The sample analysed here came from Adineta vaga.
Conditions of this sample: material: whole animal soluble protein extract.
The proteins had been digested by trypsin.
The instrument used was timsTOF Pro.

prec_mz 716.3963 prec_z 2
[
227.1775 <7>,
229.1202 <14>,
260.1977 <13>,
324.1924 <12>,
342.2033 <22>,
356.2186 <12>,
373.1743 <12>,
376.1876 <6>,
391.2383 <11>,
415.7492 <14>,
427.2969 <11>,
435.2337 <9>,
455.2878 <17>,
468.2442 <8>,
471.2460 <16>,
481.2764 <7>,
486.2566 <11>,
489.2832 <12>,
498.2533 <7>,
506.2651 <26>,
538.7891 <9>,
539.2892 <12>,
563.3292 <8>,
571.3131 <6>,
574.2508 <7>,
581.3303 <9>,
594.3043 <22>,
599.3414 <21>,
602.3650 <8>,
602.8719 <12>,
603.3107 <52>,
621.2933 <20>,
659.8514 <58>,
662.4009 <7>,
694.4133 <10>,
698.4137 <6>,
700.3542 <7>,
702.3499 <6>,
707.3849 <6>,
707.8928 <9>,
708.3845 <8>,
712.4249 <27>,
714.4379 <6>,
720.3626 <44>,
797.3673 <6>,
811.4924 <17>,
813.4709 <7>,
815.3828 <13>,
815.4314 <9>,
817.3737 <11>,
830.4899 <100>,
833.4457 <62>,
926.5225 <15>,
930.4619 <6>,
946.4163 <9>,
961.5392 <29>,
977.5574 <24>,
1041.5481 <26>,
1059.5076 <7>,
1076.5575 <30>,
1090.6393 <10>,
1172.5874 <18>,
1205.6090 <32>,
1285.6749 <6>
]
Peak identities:
260.1977 y(2) +IK
391.2383 y(3) +M
506.2651 y(4) +D
621.2933 y(5) +D
720.3626 y(6) +V
833.4457 y(7) +L
961.5392 y(8) +K
481.2764 y(8)²⁺
538.7891 y(9)²⁺ +D
1205.6090 y(10) +E
603.3107 y(10)²⁺
659.8514 y(11)²⁺ +L
227.1775 b(2) +IL
356.2186 b(3) +E
471.2460 b(4) +D
599.3414 b(5) +K
712.4249 b(6) +L
811.4924 b(7) +V
926.5225 b(8) +D
1041.5481 b(9) +D
1172.5874 b(10) +M
1285.6749 b(11) +I
702.3499 y(6)-H2O
815.4314 y(7)-H2O
594.3043 y(10)-H2O²⁺
581.3303 b(5)-H2O
694.4133 b(6)-H2O
707.3849 parent-H2O²⁺
373.1743 int(EDK)
486.2566 int(LEDK)
707.8928 parent-H2O²⁺ iso1
Peptide matches:
1. ILEDKLVDDMIK | 0.99
Formula: C63H110N14O21S | Theoretical neutral mass: 1430.7691 Da | Precursor error: +6.3 ppm | Cleavages seen: 11 of 11 | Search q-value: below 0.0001 | Neutral mass: 1430.778 Da